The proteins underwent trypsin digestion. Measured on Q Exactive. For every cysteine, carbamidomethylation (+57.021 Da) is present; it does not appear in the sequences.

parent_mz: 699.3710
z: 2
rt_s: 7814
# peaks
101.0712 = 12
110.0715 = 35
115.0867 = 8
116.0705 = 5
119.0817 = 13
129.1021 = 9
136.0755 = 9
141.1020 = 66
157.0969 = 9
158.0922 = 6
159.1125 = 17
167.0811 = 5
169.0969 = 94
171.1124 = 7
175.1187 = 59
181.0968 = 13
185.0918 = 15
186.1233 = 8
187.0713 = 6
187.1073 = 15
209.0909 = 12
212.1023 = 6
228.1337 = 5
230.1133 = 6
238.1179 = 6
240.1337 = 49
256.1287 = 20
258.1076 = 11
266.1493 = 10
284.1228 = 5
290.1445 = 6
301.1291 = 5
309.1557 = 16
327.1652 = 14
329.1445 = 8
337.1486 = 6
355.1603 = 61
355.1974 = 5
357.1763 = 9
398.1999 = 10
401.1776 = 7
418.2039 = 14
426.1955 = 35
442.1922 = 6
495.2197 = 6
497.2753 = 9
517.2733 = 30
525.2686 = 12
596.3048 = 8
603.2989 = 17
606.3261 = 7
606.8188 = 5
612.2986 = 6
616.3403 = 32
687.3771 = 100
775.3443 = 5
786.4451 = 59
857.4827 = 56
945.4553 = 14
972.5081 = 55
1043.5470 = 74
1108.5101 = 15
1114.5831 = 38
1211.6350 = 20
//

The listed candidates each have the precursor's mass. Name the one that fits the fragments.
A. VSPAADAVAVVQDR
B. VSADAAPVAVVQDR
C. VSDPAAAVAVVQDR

The peptide is VSPAADAVAVVQDR (A). Looking at matched b and y ions, we get 16 for A, 11 for B and 12 for C.

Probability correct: 0.99
Peak annotations: 687.38 (y6), 169.10 (b2-H2O), 1043.55 (y10), 355.16 (internal PAAD), 786.45 (y7), 175.12 (y1), 857.48 (y8), 972.51 (y9), 240.13 (internal PAA), 1114.58 (y11), 426.20 (internal PAADA), 616.34 (y5), 517.27 (y4), 256.13 (internal SPA), 1211.64 (y12), 159.11 (a2), 187.11 (b2), 185.09 (internal SP), 418.20 (y3), 327.17 (internal SPAA), 101.07 (Imm-Q), 525.27 (internal PAADAV), 258.11 (internal AAD), 266.15 (b3-H2O), 157.10 (internal SP-CO), 357.18 (internal ADAV), 329.14 (internal AADA), 401.18 (y3-NH3), 606.33 (y12++), 171.11 (internal AV), 238.12 (internal SPA-H2O), 187.07 (internal AD), 290.14 (y2), 158.09 (y1-NH3), 612.30 (b7), 355.20 (b4), 228.13 (internal VQ), 167.08 (internal SP-H2O)